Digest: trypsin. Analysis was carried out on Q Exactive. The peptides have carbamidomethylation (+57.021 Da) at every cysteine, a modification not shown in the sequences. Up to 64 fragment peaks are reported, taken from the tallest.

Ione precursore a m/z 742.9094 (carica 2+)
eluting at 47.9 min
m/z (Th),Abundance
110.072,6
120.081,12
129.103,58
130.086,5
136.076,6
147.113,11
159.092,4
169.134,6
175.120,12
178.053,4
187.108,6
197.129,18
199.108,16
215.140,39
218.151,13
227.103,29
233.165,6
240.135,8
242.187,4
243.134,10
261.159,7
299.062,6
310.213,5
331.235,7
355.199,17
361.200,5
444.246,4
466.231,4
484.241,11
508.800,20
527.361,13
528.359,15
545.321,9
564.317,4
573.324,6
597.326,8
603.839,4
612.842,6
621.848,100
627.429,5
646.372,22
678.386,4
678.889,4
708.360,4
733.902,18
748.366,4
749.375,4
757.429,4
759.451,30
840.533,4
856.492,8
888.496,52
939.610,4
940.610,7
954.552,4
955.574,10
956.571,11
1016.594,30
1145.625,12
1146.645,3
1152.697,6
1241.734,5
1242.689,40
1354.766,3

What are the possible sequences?
ELPEKELTAIWR
Match probability: 99%
Other contenders: -

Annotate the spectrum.
175.120: y1 +R, 361.200: y2 +W, 545.321: y4 +AI, 646.372: y5 +T, 759.451: y6 +L, 888.496: y7 +E, 1016.594: y8 +K, 508.800: y8++, 1145.625: y9 +E, 573.324: y9++, 1242.689: y10 +P, 621.848: y10++, 678.386: y11++ +L, 243.134: b2 +EL, 597.326: b5 +PEK, 564.317: y9-H2O++, 612.842: y10-H2O++, 708.360: b6-H2O, 215.140: a2, 733.902: precursor-H2O++, 199.108: internal-PE-CO, 227.103: internal-PE, 355.199: internal-PEK, 484.241: internal-PEKE, 159.092: W immonium, 678.889: y11++ isotope

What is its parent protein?
ATP synthase mitochondrial F1 complex assembly factor 1 (FUG_LOCUS472494, A0A2H3GNX0, Gibberella zeae), residues 153 to 164.

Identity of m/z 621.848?
m/z 621.848 is assigned as y10++, that is, the last 10 residues (PEKELTAIWR), charge 2+.

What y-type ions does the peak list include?
y1, y2, y4, y5, y6, y7, y8, y9, y10 and y11.

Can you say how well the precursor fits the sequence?
Since the calculated m/z is 742.9090, the error works out to +0.5 ppm.